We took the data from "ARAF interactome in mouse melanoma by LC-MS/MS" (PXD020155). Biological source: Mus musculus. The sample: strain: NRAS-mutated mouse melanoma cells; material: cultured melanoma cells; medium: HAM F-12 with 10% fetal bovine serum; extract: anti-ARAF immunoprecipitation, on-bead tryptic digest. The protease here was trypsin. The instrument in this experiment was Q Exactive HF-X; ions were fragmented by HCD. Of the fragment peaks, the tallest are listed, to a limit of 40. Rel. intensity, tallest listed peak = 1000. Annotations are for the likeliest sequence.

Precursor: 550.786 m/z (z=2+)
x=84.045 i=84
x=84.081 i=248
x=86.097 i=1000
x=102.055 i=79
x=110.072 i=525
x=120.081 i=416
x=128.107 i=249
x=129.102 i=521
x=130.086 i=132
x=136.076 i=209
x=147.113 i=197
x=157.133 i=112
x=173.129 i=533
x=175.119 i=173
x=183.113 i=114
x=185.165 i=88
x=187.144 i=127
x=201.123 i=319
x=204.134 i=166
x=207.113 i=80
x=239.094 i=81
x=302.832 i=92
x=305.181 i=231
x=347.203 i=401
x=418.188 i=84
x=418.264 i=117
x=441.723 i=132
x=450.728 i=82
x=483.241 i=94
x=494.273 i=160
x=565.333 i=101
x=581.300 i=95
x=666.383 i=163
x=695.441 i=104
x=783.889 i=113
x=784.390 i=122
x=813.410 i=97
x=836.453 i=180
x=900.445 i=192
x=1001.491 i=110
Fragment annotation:
147.113 → y1
204.134 → y2
305.181 → y3
418.264 → y4
565.333 → y5
666.383 → y6
813.410 → y7
900.445 → y8
450.728 → y8^2
1001.491 → y9
201.123 → b2
129.102 → y1-18
130.086 → y1-17
836.453 → y8-64
441.723 → y8-18^2
183.113 → b2-18
173.129 → a2
84.081 → immonium K-17
86.097 → immonium L/I
120.081 → immonium F
Proposed sequence: VTSM[Oxidation]TFLTGK - firm
Molecular formula: C48H81N11O16S
Calculated mass: 1099.5583 Da
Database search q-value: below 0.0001
Protein: E3 ubiquitin-protein ligase MYCBP2 (Mycbp2, Q7TPH6)
Residues: 3880-3889
Protein's organism: Mus musculus
Precursor neutral mass: 1099.557 Da
Order not fixed by the main ion series: none